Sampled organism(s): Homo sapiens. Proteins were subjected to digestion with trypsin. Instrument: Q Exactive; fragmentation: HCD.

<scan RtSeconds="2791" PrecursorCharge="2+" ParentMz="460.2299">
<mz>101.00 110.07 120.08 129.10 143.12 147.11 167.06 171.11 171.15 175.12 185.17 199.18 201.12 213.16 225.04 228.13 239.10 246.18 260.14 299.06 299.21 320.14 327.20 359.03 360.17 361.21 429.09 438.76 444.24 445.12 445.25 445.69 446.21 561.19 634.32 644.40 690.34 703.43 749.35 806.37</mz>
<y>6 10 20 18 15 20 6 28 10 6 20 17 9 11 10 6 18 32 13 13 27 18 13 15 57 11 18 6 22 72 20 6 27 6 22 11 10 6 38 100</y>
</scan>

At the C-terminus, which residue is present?
Lysine [K].

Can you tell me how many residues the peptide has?
Peptide length = 8 residues.

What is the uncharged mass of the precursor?
918.445 Da, obtained as 2 × (m/z − 1.00728).

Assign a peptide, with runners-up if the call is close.
LGDSWDVK
Probability: 99%
Also possible: n/a

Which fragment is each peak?
129.10 is y1-H2O; 143.12 is a2; 147.11 is y1; 171.11 is b2; 246.18 is y2; 361.21 is y3; 634.32 is y5; 749.35 is y6; 806.37 is y7

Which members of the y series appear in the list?
y1, y2, y3, y5, y6 and y7.

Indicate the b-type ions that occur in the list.
b2.